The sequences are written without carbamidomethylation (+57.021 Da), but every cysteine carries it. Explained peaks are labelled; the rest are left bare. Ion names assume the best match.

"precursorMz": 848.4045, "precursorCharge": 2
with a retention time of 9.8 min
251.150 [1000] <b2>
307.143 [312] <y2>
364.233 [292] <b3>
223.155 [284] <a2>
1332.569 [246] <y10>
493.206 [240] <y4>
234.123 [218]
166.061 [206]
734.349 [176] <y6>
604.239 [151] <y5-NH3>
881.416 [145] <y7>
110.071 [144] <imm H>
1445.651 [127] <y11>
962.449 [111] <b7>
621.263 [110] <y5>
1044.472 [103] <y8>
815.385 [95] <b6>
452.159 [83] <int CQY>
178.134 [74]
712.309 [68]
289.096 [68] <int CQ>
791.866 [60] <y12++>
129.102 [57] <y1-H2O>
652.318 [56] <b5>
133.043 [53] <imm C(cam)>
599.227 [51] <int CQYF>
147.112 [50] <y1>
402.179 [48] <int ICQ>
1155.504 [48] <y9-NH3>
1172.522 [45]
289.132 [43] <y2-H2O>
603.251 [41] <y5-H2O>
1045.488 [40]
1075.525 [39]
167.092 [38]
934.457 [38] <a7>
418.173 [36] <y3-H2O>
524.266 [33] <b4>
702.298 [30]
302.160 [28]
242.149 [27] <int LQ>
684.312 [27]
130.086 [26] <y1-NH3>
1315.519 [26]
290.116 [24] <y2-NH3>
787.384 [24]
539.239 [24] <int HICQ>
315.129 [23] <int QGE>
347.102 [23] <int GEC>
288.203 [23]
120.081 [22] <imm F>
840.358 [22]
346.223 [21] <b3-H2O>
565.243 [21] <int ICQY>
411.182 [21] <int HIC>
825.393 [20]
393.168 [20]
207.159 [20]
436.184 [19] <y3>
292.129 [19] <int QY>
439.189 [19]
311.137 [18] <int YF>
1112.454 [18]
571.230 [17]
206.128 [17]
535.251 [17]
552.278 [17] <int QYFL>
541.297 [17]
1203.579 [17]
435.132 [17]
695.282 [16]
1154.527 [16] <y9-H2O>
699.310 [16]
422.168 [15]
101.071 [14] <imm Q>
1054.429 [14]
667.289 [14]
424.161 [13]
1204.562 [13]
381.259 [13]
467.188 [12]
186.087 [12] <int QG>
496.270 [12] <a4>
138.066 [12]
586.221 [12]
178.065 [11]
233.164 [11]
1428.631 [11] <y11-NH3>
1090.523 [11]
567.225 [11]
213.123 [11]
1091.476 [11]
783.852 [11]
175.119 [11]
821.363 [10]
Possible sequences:
1. LHICQYFLQGECK (secure, 99%)
Modified residues: only the fixed ones; Precursor error: +2.1 ppm; Share of listed intensity explained: 78%; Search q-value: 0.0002; Neutral mass: 1694.794 Da; Order taken from the database: none

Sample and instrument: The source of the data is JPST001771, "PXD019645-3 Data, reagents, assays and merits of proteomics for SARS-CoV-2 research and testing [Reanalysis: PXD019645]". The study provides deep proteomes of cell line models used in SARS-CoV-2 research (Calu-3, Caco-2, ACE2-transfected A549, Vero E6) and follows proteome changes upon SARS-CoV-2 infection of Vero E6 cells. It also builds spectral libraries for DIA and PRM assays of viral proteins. Sample details: material: cells. Digestion protease: trypsin. Acquisition instrument: Orbitrap Fusion Lumos.